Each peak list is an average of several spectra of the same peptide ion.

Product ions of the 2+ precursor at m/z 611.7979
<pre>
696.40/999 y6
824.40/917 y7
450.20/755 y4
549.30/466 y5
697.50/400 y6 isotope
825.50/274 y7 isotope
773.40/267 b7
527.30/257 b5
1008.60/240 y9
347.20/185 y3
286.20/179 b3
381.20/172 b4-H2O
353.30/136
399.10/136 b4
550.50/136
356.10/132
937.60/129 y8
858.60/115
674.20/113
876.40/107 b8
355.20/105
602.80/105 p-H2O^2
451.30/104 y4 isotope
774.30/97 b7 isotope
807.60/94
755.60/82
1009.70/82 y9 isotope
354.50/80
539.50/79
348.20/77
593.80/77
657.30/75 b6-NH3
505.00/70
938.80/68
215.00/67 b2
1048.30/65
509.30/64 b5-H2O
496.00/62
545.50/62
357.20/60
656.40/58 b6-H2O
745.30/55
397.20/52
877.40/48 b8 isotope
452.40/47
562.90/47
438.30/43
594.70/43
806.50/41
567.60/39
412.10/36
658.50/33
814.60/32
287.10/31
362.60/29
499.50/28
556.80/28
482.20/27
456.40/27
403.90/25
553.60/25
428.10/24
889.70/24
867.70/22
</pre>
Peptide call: VDALQFVCGDR (high)
Mods: none | Calculated mass: 1221.5812 Da | Explained intensity: 72% | Protein match: Insulin-like growth factor 1 (IGF1, P05019) | Organism: Homo sapiens | Residues whose order the peaks leave open: V1-D2, G9-R11

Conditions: Biological source: Homo sapiens. Acquired with CID fragmentation. Fragments were measured at unit resolution, so match them within 0.5 m/z.